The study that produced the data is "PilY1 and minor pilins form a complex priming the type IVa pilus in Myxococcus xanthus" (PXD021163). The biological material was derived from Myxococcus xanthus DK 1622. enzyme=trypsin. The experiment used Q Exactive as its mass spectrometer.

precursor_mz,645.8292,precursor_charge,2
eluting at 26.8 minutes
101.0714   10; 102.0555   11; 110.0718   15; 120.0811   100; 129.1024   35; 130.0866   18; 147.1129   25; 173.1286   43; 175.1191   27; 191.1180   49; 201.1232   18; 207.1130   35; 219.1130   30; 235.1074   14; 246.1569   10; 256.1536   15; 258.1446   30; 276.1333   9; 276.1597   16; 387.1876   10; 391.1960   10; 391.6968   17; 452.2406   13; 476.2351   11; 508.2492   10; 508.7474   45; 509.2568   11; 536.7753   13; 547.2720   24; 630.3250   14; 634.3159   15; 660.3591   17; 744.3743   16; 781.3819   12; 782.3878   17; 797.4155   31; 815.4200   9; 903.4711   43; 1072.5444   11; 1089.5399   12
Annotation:
101.0714: imm Q
102.0555: imm E
110.0718: imm H
120.0811: imm F
129.1024: y1-H2O
130.0866: y1-NH3
147.1129: y1
191.1180: a2
219.1130: b2
258.1446: y2-H2O
276.1333: internal FQ
387.1876: y3-H2O
476.2351: y4
508.2492: b9++
536.7753: y9++
547.2720: y5
660.3591: y6
797.4155: y7
815.4200: b7
1072.5444: y9
Proposed peptide: AFFQHLAAEEK (99%)
Calculated monoisotopic mass: 1289.6404 Da | Mass error: +2.6 ppm | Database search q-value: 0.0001 | From protein: Encapsulin nanocompartment cargo protein EncB (encB, Q1D6H3) | Protein's organism: Myxococcus xanthus | Stretches of unproven order: A1-F2, F3-Q4, A8-E9